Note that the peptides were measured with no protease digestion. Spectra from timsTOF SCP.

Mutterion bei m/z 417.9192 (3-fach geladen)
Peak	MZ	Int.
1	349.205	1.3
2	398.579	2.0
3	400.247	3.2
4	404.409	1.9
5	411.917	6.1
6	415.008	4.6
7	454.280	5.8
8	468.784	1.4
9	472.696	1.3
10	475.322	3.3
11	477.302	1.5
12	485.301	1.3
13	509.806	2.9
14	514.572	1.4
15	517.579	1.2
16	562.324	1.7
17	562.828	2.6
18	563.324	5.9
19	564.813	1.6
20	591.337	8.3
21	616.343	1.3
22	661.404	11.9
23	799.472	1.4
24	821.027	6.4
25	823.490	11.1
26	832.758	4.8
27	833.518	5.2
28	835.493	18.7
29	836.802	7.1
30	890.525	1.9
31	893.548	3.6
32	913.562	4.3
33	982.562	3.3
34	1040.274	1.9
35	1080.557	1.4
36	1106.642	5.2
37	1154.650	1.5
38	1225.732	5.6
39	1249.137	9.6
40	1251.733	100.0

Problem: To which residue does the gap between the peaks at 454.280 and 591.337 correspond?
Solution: Gap: 137.057 | Match: histidine (H) | Residue mass: 137.059

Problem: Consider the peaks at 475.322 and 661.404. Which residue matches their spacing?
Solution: The gap is 186.082, which matches tryptophan (W), residue mass 186.079.

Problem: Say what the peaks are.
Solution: 1251.733 is precursor | 661.404 is y5 | 591.337 is b5 | 411.917 is precursor-H2O(3+) | 454.280 is b4 | 982.562 is y8 | 475.322 is y4 | 509.806 is b8(2+) | 890.525 is b7

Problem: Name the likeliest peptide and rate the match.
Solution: RLPSHWLKSK (confidence 0.99)